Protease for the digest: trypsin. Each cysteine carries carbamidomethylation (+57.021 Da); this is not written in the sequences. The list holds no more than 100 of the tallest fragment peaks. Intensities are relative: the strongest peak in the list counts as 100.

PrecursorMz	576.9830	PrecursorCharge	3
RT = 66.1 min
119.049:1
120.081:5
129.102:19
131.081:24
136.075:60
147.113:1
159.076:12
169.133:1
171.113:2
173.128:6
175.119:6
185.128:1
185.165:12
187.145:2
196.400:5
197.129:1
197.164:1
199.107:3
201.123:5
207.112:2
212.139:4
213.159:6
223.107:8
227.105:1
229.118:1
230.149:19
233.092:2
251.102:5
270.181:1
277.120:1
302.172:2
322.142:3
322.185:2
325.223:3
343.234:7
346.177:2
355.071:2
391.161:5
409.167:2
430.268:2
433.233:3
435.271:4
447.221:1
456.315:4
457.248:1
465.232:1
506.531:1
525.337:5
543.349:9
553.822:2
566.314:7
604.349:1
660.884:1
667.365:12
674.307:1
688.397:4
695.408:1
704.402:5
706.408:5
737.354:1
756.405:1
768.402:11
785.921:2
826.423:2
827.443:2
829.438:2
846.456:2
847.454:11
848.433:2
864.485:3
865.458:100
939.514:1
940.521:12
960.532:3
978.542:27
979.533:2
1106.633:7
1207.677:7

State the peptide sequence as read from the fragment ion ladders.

A precursor at m/z 576.9830 with charge 3+ means a neutral mass of 1727.927 Da.

y ladder as read from the C-terminus, with water plus a proton (19.018) as the base:
y1 175.119: +156.101 = R
y2 322.185: +147.066 = F
y3 435.271: +113.086 = L/I
y4 566.314: +131.043 = M
y5 667.365: +101.051 = T
y6 768.402: +101.037 = T
y7 865.458: +97.056 = P
y8 978.542: +113.084 = L/I
y9 1106.633: +128.091 = K
y10 1207.677: +101.044 = T
Whole peptide (MH+) minus the last y ion: 521.26 = a stretch that the mass alone does not identify

b series, read from the N-terminus, beginning at a proton (1.007):
b2 159.076: +158.069 = perhaps A + S, or G + T (order unknown)
b3 322.142: +163.066 = Y
b4 409.167: +87.025 = S
b? 864.485: +455.318 = a stretch that the mass alone does not identify

From b 409.167, y 1207.677 and the neutral mass: 113.10 = L/I

Putting the steps together: [158.069]YSLTKLPTTMLFR. This is not a full sequence. L stands for leucine or isoleucine, which have the same mass.

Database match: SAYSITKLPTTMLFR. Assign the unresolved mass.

The gap of 158.069 is SA, calculated 158.069.
The whole peptide comes to 1727.928 Da, against 1727.927 measured.

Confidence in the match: firm
What each peak is:
175.119: y_1 +R
322.185: y_2 +F
435.271: y_3 +L
566.314: y_4 +M
667.365: y_5 +T
768.402: y_6 +T
865.458: y_7 +P
433.233: y_7^2+
978.542: y_8 +L
1106.633: y_9 +K
553.822: y_9^2+
1207.677: y_10 +T
604.349: y_10^2+
660.884: y_11^2+ +I
704.402: y_12^2+ +S
159.076: b_2 +SA
322.142: b_3 +Y
409.167: b_4 +S
864.485: b_8
848.433: y_7-NH3
960.532: y_8-H2O
695.408: y_12-H2O^2+
391.161: b_4-H2O
846.456: b_8-H2O
847.454: b_8-NH3
131.081: a_2
171.113: int. PT-CO
173.128: int. SI-CO
199.107: int. PT
201.123: int. SI
212.139: int. TK-H2O
223.107: int. YS-CO
230.149: int. TK
233.092: int. YS-H2O
251.102: int. YS
302.172: int. SIT
325.223: int. ITK-H2O
343.234: int. ITK
346.177: int. TML
430.268: int. SITK
456.315: int. ITKL
465.232: int. YSIT
120.081: imm. F
136.075: imm. Y